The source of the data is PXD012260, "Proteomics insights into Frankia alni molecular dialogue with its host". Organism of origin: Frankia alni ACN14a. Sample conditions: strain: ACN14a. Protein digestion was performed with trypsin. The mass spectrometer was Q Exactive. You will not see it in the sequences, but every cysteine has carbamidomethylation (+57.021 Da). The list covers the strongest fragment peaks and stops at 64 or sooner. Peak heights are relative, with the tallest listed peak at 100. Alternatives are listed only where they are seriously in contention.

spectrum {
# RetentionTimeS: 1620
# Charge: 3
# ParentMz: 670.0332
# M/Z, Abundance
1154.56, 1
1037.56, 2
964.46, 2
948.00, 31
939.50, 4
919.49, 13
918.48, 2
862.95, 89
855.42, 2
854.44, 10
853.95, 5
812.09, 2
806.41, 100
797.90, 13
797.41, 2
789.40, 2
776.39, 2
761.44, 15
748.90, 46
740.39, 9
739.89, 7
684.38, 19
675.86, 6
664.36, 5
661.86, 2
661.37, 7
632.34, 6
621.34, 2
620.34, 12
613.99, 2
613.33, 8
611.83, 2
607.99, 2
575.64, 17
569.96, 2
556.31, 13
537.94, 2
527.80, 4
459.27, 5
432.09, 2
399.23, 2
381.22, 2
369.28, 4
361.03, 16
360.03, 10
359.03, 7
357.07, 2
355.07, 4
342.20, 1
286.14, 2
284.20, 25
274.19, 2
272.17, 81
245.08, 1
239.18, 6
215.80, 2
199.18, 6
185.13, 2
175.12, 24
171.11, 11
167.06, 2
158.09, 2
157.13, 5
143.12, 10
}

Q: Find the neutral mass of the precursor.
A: Taking the proton mass 1.00728 off the m/z and then multiplying by 3 gives 2007.078 Da.

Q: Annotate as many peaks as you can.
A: 175.12 (y1 +R), 274.19 (y2 +V), 761.44 (y7), 381.22 (y7++), 459.27 (y8++ +R), 527.80 (y9++ +H), 556.31 (y10++ +G), 620.34 (y11++ +Q), 684.38 (y12++ +Q), 748.90 (y13++ +E), 806.41 (y14++ +D), 862.95 (y15++ +L), 575.64 (y15+++), 919.49 (y16++ +I), 613.33 (y16+++), 948.00 (y17++ +G), 632.34 (y17+++), 171.11 (b2 +LG), 284.20 (b3 +I), 158.09 (y1-NH3), 611.83 (y11-NH3++), 675.86 (y12-NH3++), 739.89 (y13-H2O++), 797.41 (y14-H2O++), 797.90 (y14-NH3++), 853.95 (y15-H2O++), 854.44 (y15-NH3++), 939.50 (y17-NH3++), 143.12 (a2), 664.36 (p-NH3+++), 245.08 (DE internal), 342.20 (ILD internal), 399.23 (GILD internal), 740.39 (y13-H2O++ iso1)

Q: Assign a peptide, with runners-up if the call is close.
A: LGILDEQQGHRPGPVHVR 99%